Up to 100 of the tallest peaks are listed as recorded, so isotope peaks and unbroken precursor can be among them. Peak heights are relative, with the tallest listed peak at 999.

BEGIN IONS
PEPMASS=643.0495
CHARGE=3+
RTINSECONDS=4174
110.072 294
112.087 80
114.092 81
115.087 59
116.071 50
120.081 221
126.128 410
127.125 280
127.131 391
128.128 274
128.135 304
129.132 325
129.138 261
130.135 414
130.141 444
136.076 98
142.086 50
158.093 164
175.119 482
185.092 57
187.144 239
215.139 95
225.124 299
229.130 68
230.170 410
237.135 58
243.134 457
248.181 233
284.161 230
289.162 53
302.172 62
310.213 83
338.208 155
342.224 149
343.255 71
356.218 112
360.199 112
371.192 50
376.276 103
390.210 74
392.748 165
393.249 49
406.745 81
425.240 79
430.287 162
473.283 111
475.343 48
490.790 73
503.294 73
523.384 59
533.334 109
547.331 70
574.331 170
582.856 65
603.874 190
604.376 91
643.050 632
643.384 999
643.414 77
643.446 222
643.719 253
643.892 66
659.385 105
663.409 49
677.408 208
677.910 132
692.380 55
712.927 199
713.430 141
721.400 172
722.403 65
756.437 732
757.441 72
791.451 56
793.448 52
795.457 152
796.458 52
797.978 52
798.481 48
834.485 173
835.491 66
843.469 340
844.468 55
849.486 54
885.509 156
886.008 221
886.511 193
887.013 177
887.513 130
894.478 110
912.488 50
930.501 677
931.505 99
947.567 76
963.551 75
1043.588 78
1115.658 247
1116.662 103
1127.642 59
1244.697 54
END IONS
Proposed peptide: [+229.1629]-LSPREPAILFALGSAR [very strong]
Formula: C85[13C]4H148N23[15N]O23; Neutral mass: 1926.127 Da; Stretches of unproven order: P3-R4, P6-A7, S14-A15
Marked peaks: 112.087 [Imm-R-NH3], 120.081 [Imm-F], 126.128 [tag reporter], 127.125 [tag reporter], 127.131 [tag reporter], 128.128 [tag reporter], 128.135 [tag reporter], 129.132 [tag reporter], 129.138 [tag reporter], 130.135 [tag reporter], 130.141 [tag reporter], 158.093 [y1-NH3], 175.119 [y1], 229.130 [y2-NH3], 230.170 [cleaved tag], 342.224 [b4^2+], 343.255 [b1], 390.210 [y4], 406.745 [b5^2+], 430.287 [b2], 490.790 [b7^2+], 503.294 [y5], 547.331 [b8^2+], 574.331 [y6], 603.874 [b9^2+], 604.376 [b9^2+ isotope], 643.050 [precursor^3+], 643.384 [precursor^3+ isotope], 643.719 [precursor^3+ 2nd isotope], 677.408 [b10^2+], 677.910 [b10^2+ isotope], 712.927 [b11^2+], 713.430 [b11^2+ isotope], 721.400 [y7], 722.403 [y7 isotope], 795.457 [b5-NH3], 796.458 [b5-NH3 isotope], 797.978 [b13^2+], 798.481 [b13^2+ isotope], 834.485 [y8], 835.491 [y8 isotope], 947.567 [y9], 963.551 [b7-NH3], 1115.658 [y11], 1116.662 [y11 isotope], 1244.697 [y12]

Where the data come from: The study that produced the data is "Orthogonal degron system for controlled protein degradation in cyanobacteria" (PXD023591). Sample: Synechococcus elongatus PCC 7942 = FACHB-805. Conditions of this sample: strain: PCC 7942; method: TMT labelling, nanoLC-MS/MS Q Exactive HF-X, HCD DDA; mixed conditions: uninduced, 2 h induced, 4 h induced degron system (3 replicates each). The protein sample was treated with trypsin for digestion.